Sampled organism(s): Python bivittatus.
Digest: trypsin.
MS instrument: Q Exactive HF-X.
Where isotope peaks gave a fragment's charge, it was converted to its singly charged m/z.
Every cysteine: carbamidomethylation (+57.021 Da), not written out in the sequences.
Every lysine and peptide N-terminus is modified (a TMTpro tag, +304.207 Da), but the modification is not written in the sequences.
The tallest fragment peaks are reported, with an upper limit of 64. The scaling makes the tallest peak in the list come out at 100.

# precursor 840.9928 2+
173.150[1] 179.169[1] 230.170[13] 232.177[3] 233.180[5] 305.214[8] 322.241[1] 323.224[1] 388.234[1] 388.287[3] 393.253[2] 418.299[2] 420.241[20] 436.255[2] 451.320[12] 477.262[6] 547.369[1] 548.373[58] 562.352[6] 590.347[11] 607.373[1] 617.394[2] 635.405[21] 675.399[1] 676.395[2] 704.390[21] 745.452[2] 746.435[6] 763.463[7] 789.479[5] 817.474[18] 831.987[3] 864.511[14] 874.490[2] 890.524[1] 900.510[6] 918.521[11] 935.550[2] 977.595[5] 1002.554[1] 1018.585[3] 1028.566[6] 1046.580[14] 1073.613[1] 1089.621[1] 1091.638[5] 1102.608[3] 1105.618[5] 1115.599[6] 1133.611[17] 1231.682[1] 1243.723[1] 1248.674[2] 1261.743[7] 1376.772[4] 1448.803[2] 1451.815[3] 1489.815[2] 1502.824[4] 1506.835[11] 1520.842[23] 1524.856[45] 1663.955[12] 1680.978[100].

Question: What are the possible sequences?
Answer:
  N(+0.98)GLNLTQSPK | firm, 99%

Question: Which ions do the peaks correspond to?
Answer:
cleaved tag	305.214
b1	420.241
y1	451.320
b2	477.262
y2	548.373
a3	562.352
b3	590.347
y3-H2O	617.394
y3	635.405
a4	676.395
b4	704.390
y4-H2O	745.452
y4-NH3	746.435
y4	763.463
a5	789.479
b5	817.474
p-H2O 2+	831.987
y5	864.511
a6	890.524
b6-H2O	900.510
b6	918.521
y6	977.595
a7	1018.585
b7-H2O	1028.566
b7	1046.580
y7	1091.638
a8	1105.618
b8-H2O	1115.599
b8	1133.611
y9-H2O	1243.723
y9	1261.743
p	1680.978

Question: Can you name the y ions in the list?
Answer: y1, y2, y3, y4, y5, y6, y7 and y9.

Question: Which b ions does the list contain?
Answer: b1, b2, b3, b4, b5, b6, b7 and b8.